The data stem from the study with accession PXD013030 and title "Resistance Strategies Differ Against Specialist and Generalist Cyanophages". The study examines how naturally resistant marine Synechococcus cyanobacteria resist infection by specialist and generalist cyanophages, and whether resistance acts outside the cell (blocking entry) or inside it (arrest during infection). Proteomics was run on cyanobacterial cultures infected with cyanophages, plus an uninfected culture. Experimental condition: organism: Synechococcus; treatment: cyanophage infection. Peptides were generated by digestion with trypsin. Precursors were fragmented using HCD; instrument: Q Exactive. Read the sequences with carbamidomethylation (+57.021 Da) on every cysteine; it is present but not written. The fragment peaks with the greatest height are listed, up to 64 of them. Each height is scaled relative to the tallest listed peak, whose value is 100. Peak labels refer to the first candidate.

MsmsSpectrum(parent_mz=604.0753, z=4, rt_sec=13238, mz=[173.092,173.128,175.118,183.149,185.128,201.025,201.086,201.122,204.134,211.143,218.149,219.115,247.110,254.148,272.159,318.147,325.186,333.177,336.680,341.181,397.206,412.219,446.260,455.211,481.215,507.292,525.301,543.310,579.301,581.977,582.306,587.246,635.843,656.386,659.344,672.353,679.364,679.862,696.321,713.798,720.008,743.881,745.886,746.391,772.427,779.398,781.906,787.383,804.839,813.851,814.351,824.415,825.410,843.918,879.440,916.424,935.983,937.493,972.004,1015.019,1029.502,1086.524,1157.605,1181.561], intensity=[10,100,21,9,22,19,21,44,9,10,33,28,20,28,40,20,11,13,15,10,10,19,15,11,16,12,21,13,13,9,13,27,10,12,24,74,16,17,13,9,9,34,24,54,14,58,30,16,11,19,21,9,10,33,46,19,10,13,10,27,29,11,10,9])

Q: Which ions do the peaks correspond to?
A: {"173.13": "a2", "672.35": "y6", "779.40": "y14^2+", "879.44": "y16^2+", "201.12": "b2", "272.16": "b3", "743.88": "y13^2+", "218.15": "y2", "843.92": "y15^2+", "1029.50": "y9", "254.15": "b3-H2O", "1015.02": "y19^2+", "185.13": "internal LA", "201.09": "internal AE", "525.30": "b6-H2O", "916.42": "y8", "679.86": "y12^2+ isotope", "679.36": "y12^2+", "787.38": "y7", "446.26": "y4", "336.68": "y6^2+", "333.18": "y3", "579.30": "y10^2+", "543.31": "b6", "656.39": "b7", "455.21": "internal IEDP", "635.84": "y11^2+", "935.98": "y17^2+", "1157.61": "y10", "173.09": "internal AE-CO"}

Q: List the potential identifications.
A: SLALSALAEAESLKIEDPEIDAK (prob. 90%)

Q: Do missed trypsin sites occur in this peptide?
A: 1, located after K14.

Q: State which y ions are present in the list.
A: y2, y3, y4, y6, y7, y8, y9, y10, y11, y12, y13, y14, y15, y16, y17 and y19.

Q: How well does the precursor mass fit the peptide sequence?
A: The error is +3.5 ppm, given a calculated m/z of 604.0732.